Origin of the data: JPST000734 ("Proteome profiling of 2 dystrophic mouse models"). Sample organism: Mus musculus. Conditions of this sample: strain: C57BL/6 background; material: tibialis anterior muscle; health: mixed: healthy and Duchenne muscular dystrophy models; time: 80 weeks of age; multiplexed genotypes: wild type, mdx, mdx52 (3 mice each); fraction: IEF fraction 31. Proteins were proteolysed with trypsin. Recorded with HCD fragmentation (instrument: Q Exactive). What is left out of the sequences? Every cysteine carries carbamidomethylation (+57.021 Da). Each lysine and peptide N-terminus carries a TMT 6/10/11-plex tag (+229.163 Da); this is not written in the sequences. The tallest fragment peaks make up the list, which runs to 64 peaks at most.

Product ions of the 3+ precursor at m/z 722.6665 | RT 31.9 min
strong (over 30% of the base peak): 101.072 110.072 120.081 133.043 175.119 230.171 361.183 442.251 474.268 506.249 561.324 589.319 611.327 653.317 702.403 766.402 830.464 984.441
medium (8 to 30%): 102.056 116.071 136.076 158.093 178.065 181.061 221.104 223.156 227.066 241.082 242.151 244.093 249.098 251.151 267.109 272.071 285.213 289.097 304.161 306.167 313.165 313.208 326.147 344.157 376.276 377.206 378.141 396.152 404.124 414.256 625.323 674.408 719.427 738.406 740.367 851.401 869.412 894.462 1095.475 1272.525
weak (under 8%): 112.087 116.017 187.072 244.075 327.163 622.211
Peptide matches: {"M(ox)EFLQCQDEEHIGER": 0.99}
Modified residues: oxidation on M1
Monoisotopic mass: 2164.9720 Da
Precursor error: +2.6 ppm
Explained intensity: 83%
Backbone bonds with an ion: 13 of 14
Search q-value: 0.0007
Protein's organism: Mus musculus
Neutral mass: 2164.978 Da
Interpreted peaks:
b3-CH4SO 589.319
y3 361.183
imm F 120.081
b3 653.317
b2 506.249
y1 175.119
imm H 110.072
b2-CH4SO 442.251
y5 611.327
y4 474.268
b4-CH4SO 702.403
intact tag 230.171
b5-CH4SO 830.464
imm C(cam) 133.043
imm Q 101.072
b4 766.402
y8 984.441
y7 869.412
y6 740.367
internal EH-H2O 249.098
b1 377.206
internal HI-CO 223.156
y5++ 306.167
internal EEH-H2O 378.141
b5 894.462
internal HI 251.151
internal QC 289.097
imm E 102.056
internal EEH 396.152
y9-NH3 1095.475
y2 304.161
y7-H2O 851.401
a3 625.323
y1-NH3 158.093
internal EH 267.109
internal CQD 404.124
a4 738.406
internal LQ 242.151
y3-NH3 344.157
internal QD 244.093
y10 1272.525
internal GE 187.072
imm R-NH3 112.087